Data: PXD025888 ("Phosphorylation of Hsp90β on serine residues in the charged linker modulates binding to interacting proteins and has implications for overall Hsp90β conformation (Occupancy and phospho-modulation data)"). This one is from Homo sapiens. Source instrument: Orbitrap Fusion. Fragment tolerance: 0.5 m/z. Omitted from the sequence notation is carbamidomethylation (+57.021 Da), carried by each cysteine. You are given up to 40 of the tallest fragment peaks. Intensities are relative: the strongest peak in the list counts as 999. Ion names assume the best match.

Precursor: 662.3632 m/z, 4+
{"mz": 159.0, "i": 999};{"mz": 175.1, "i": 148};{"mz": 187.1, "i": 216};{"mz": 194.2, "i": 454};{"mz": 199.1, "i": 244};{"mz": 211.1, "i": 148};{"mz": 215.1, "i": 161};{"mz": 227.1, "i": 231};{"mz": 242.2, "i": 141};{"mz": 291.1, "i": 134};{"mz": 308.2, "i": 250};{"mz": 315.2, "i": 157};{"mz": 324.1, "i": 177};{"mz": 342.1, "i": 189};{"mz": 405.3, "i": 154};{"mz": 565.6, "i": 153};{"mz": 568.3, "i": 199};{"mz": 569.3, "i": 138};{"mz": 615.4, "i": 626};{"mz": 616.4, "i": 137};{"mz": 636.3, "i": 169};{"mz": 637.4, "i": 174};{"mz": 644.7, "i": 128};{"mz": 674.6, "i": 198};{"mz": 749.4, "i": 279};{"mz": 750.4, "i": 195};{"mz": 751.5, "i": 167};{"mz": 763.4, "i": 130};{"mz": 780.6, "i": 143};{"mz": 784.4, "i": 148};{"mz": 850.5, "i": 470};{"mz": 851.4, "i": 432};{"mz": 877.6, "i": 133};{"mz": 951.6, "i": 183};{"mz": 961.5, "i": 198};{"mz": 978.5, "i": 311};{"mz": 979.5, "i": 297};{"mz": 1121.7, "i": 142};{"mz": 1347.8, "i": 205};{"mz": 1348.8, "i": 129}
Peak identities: -
Putative IDs: no reliable match
Measured neutral mass: 2645.424 Da